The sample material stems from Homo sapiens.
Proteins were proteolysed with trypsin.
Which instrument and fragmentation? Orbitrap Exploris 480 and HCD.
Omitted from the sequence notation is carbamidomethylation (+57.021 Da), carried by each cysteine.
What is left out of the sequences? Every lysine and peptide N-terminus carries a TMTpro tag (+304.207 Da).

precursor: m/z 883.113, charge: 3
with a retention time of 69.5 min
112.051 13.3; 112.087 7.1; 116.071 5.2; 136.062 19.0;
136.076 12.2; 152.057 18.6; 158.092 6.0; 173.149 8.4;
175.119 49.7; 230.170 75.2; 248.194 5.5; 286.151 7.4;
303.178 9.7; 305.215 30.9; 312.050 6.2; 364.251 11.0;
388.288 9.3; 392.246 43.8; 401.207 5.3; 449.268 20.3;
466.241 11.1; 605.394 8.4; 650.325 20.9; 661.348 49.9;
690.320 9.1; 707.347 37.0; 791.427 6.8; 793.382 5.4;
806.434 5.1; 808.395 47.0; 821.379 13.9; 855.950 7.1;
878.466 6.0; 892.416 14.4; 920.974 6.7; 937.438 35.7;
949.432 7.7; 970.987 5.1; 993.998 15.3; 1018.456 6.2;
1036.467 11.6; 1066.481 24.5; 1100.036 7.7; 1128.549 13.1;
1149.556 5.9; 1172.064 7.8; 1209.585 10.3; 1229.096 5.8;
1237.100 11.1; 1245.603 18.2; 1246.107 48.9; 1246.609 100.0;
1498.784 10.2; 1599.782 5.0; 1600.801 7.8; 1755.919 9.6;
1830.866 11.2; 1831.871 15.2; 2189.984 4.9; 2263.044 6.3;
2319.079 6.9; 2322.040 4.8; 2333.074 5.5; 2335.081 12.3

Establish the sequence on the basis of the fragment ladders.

Neutral mass 2646.317 Da (precursor m/z 883.113, 3+).

y-ion series, C-terminus onward, starting at 19.018 (water plus a proton):
y1 175.119: +156.101 = R
y2 303.178: +128.059 = Q
y3 466.241: +163.063 = Y
y5 650.325: +184.084 = possibly P + S
y6 707.347: +57.022 = G
y7 808.395: +101.048 = T
y8 937.438: +129.043 = E
y9 1066.481: +129.043 = E
y10 1498.784: +432.303 = K(+304.21)
y(n) 1755.919: +257.135 = possibly A + W, or R + T
The gap from the last y ion to the whole peptide (MH+) is 891.41, which corresponds to a gap, left open

b series | from N-terminus | start H+ (1.007):
b1 392.246: +391.239 = S with the terminal +304.21
b2 449.268: +57.022 = G
b4 661.348: +212.080 = possibly D + P
b5 821.379: +160.031 = C(+57.02)
b6 892.416: +71.037 = A
b7 949.432: +57.016 = G
b8 1036.467: +87.035 = S
b9 1149.556: +113.089 = L/I

So far the sequence reads SG<212.080>CAGSLKEETG<184.084>YQR, with masses in place of the unread parts. Read L as L or I.

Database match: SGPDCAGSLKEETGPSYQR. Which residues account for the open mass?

PD weighs 212.080, for the gap of 212.080.
PS weighs 184.085, for the gap of 184.084.
Its calculated mass is 2646.320 Da, and the precursor gives 2646.317.

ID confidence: confident
Fragment annotation: y1 +R (175.119); y2 +Q (303.178); y3 +Y (466.241); y5 +PS (650.325); y6 +G (707.347); y7 +T (808.395); y8 +E (937.438); y9 +E (1066.481); y10 +K (1498.784); y11 2+ +L (806.434); y13 +GS (1755.919); y13 2+ (878.466); y15 2+ +CA (993.998); y17 2+ +PD (1100.036); y18 2+ +G (1128.549); b1 +S (392.246); b2 +G (449.268); b4 +PD (661.348); b5 +C (821.379); b6 +A (892.416); b7 +G (949.432); b8 +S (1036.467); b9 +L (1149.556); b10 2+ +K (791.427); b11 2+ +E (855.950); y1-NH3 (158.092); y2-NH3 (286.151); y6-NH3 (690.320); b8-H2O (1018.456); a1 (364.251); a5 (793.382); immonium R-NH3 (112.087); immonium Y (136.076); tag ion (305.215)